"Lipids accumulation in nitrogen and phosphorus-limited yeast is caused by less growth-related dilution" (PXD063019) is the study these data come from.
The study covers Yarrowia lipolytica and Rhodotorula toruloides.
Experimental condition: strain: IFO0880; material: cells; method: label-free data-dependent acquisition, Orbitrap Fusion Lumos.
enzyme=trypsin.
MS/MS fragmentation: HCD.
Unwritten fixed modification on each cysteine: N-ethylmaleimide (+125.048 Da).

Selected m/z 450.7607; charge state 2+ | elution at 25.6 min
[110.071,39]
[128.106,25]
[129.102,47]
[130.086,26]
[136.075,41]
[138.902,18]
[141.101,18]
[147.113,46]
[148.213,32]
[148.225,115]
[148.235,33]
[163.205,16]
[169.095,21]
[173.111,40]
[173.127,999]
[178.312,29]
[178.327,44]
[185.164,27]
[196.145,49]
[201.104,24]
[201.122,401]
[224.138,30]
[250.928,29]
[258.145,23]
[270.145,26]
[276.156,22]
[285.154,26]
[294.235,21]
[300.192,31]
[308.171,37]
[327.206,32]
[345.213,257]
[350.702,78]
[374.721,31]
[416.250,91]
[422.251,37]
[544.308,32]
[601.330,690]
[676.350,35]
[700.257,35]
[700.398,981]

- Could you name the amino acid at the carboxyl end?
  Lysine, symbol K.

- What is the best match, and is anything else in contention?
  SLVGQAPTK (confidence 0.99)

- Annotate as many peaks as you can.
  - y1 +K, 147.113
- y3 +PT, 345.213
- y4 +A, 416.250
- y5 +Q, 544.308
- y6 +G, 601.330
- y7 +V, 700.398
- y7^2+, 350.702
- b2 +SL, 201.122
- b3 +V, 300.192
- y1-18, 129.102
- y1-17, 130.086
- y3-18, 327.206
- a2, 173.127
- internal-APT, 270.145
- internal-VGQ, 285.154

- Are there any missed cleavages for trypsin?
  There are none.

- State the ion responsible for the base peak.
  m/z 173.127 is identified as a2, representing the first 2 residues (SL), charge 1+, minus CO.